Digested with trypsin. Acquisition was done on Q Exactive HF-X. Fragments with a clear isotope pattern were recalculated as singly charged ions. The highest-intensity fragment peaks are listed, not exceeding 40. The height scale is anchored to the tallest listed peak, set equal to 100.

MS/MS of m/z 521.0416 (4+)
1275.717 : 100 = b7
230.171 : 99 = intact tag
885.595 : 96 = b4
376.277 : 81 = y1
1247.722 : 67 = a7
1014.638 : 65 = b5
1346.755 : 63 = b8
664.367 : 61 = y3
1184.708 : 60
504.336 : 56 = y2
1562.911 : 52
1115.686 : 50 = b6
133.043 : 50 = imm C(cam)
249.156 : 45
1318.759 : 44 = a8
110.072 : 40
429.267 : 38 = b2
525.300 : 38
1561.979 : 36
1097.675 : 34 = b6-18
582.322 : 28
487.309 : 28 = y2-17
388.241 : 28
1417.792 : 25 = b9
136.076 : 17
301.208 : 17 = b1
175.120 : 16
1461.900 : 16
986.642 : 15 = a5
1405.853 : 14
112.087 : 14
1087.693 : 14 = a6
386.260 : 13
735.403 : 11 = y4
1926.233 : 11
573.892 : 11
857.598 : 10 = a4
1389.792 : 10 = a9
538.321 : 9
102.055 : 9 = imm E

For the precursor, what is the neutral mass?
2080.137 Da, where the mass equals 4 times (m/z − 1.00728).

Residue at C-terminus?
K = lysine.

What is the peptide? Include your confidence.
(tmt)-AQVK(tmt)ETC(cam)AAC(cam)QK(tmt) (prob. 99%)

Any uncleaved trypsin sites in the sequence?
1, C-terminal to K4.

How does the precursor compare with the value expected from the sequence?
Compared with the calculated m/z (521.0417), the error amounts to -0.2 ppm.

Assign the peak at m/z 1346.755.
Assignment for m/z 1346.755: b8, i.e. the first 8 residues (AQVKETCA), charge 1+.